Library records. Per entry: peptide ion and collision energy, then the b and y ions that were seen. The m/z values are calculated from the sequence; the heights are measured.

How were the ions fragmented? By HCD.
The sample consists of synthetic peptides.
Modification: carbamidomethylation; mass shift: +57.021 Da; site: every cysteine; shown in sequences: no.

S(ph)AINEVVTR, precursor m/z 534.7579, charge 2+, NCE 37
(175.119,14) y1; (239.043,3) b2
(276.167,9) y2; (352.127,6) b3
(375.235,19) y3; (474.303,25) y4
(603.346,22) y5; (717.389,100) y6
(830.473,9) y7; (901.510,3) y8

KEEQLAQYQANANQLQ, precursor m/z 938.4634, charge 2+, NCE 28
(147.076,57) y1; (258.145,6) b2
(260.160,85) y2; (387.187,9) b3
(388.219,17) y3; (495.748,2) b8 2+
(502.262,19) y4; (515.246,13) b4
(559.777,3) b9 2+; (573.299,9) y5
(595.296,13) b10 2+; (628.330,46) b5
(652.318,7) b11 2+; (687.342,12) y6
(687.836,33) b12 2+; (699.367,55) b6
(744.857,22) b13 2+; (758.379,18) y7
(808.887,100) b14 2+; (827.426,62) b7
(865.429,39) b15 2+; (886.438,20) y8
(990.489,41) b8; (1049.501,12) y9
(1118.548,37) b9; (1177.560,5) y10
(1189.585,26) b10; (1248.597,3) y11
(1303.628,13) b11; (1374.665,12) b12
(1488.708,3) b13; (1489.739,1) y13

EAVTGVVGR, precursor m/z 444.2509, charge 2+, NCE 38
(175.119,20) y1; (201.087,37) b2
(232.140,16) y2; (300.155,2) b3
(331.209,33) y3; (430.277,16) y4
(487.299,81) y5; (588.346,100) y6
(687.415,22) y7; (758.452,4) y8

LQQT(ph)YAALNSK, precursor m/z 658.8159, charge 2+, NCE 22
(147.113,9) y1; (234.145,22) y2
(242.150,100) b2; (348.188,41) y3
(370.208,22) b3; (461.272,27) y4
(532.309,54) y5; (538.245,46) y9 2+
(551.223,3) b4; (602.274,41) y10 2+
(603.346,89) y6; (714.286,14) b5
(766.409,35) y7; (785.323,11) b6
(856.360,11) b7; (947.423,22) y8
(969.444,11) b8; (1075.482,53) y9
(1083.487,10) b9

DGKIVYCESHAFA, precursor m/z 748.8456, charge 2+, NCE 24
(237.123,6) y2; (301.151,30) b3
(308.160,3) y3; (414.235,54) b4
(445.219,8) y4; (513.303,40) b5
(532.251,11) y5; (595.269,39) b10 2+
(630.788,100) b11 2+; (661.294,6) y6
(662.821,9) y11 2+; (676.366,14) b6
(691.332,25) y12 2+; (704.322,65) b12 2+
(821.325,22) y7; (836.397,4) b7
(965.440,6) b8; (984.388,53) y8
(1052.472,6) b9; (1083.456,47) y9
(1189.531,4) b10; (1196.541,25) y10
(1260.568,4) b11

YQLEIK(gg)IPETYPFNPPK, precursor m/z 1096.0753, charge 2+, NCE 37
(147.113,6) y1; (244.166,29) y2
(292.129,95) b2; (341.218,100) y3
(405.213,28) b3; (455.261,13) y4
(534.256,29) b4; (595.298,2) y10 2+
(602.330,5) y5; (647.340,7) b5
(699.382,51) y6; (862.446,6) y7
(889.478,5) b6; (963.493,8) y8
(1092.536,3) y9; (1189.589,44) y10
(1302.673,7) y11; (1544.811,3) y12